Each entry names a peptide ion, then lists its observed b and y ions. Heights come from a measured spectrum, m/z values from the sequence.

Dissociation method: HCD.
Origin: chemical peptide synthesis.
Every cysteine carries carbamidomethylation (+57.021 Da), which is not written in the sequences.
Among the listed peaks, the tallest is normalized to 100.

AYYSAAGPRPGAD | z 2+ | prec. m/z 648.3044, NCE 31
[
235.108 : 30.0% = b2,
306.659 : 6.0% = y6++,
398.171 : 9.0% = b3,
485.203 : 4.0% = b4,
515.257 : 10.0% = y5,
531.254 : 1.0% = y11++,
556.240 : 4.0% = b5,
612.310 : 64.0% = y6,
627.277 : 4.0% = b6,
669.331 : 100.0% = y7,
684.299 : 2.0% = b7,
740.369 : 73.0% = y8,
811.406 : 32.0% = y9,
898.438 : 46.0% = y10,
1061.501 : 17.0% = y11
]

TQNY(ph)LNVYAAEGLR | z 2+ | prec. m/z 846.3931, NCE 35
[
175.119 : 23.0% = y1,
230.114 : 43.0% = b2,
288.203 : 2.0% = y2,
344.156 : 15.0% = b3,
345.224 : 38.0% = y3,
474.267 : 13.0% = y4,
545.304 : 25.0% = y5,
587.186 : 25.0% = b4,
616.341 : 43.0% = y6,
700.270 : 4.0% = b5,
779.405 : 100.0% = y7,
814.313 : 2.0% = b6,
878.473 : 39.0% = y8,
992.516 : 78.0% = y9,
1105.600 : 59.0% = y10,
1348.630 : 15.0% = y11,
1462.673 : 27.0% = y12
]

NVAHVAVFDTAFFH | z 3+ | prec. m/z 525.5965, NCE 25
[
156.077 : 36.0% = y1,
214.119 : 21.0% = b2,
261.145 : 4.0% = b5++,
296.664 : 15.0% = b6++,
303.145 : 24.0% = y2,
311.653 : 14.0% = y5++,
346.198 : 10.0% = b7++,
369.166 : 5.0% = y6++,
419.732 : 6.0% = b8++,
422.215 : 8.0% = b4,
442.701 : 17.0% = y7++,
450.214 : 44.0% = y3,
477.246 : 10.0% = b9++,
492.235 : 2.0% = y8++,
521.251 : 50.0% = y4,
527.769 : 14.0% = b10++,
592.320 : 60.0% = b6,
622.298 : 54.0% = y5,
645.817 : 3.0% = y11++,
681.336 : 24.0% = y12++,
691.389 : 100.0% = b7,
730.870 : 3.0% = y13++,
737.325 : 63.0% = y6,
838.457 : 12.0% = b8,
884.394 : 26.0% = y7,
953.484 : 12.0% = b9,
983.462 : 4.0% = y8,
1054.499 : 5.0% = y9,
1153.568 : 3.0% = y10
]

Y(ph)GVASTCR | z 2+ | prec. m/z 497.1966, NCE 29
[
175.119 : 6.0% = y1,
301.058 : 23.0% = b2,
335.150 : 5.0% = y2,
400.127 : 25.0% = b3,
436.197 : 14.0% = y3,
471.164 : 2.0% = b4,
523.229 : 65.0% = y4,
594.266 : 100.0% = y5,
693.335 : 11.0% = y6,
750.356 : 12.0% = y7
]

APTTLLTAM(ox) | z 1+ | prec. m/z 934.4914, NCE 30
[
166.053 : 32.0% = y1,
169.097 : 13.0% = b2,
237.090 : 34.0% = y2,
270.145 : 11.0% = b3,
338.138 : 28.0% = y3,
371.193 : 38.0% = b4,
451.222 : 34.0% = y4,
484.277 : 100.0% = b5,
597.361 : 55.0% = b6,
698.408 : 31.0% = b7
]

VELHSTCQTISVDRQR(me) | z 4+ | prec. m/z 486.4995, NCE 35
[
189.135 : 45.0% = y1,
229.118 : 16.0% = b2,
237.151 : 37.0% = y3++,
240.134 : 3.0% = b4++,
317.193 : 6.0% = y2,
344.198 : 4.0% = y5++,
387.714 : 45.0% = y6++,
444.257 : 52.0% = y7++,
473.294 : 25.0% = y3,
479.261 : 6.0% = b4,
494.780 : 63.0% = y8++,
534.599 : 28.0% = y13+++,
558.810 : 33.0% = y9++,
566.293 : 6.0% = b5,
638.825 : 20.0% = y10++,
689.349 : 38.0% = y11++,
732.865 : 100.0% = y12++,
801.394 : 14.0% = y13++
]

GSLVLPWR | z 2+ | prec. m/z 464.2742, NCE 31
[
145.061 : 4.0% = b2,
175.119 : 13.0% = y1,
258.145 : 21.0% = b3,
286.171 : 4.0% = y4++,
357.213 : 11.0% = b4,
361.198 : 3.0% = y2,
458.251 : 81.0% = y3,
571.335 : 100.0% = y4,
670.404 : 74.0% = y5,
783.488 : 10.0% = y6,
870.520 : 2.0% = y7
]

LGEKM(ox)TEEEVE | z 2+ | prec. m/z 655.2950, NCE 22
[
148.060 : 21.0% = y1,
171.113 : 2.0% = b2,
247.129 : 39.0% = y2,
300.155 : 2.0% = b3,
376.171 : 4.0% = y3,
403.192 : 1.0% = b7++,
467.713 : 7.0% = b8++,
505.214 : 3.0% = y4,
532.234 : 100.0% = b9++,
575.286 : 3.0% = b5,
581.768 : 61.0% = b10++,
676.333 : 3.0% = b6,
805.376 : 7.0% = b7,
934.419 : 9.0% = b8,
1010.435 : 1.0% = y8,
1063.461 : 46.0% = b9,
1162.530 : 9.0% = b10
]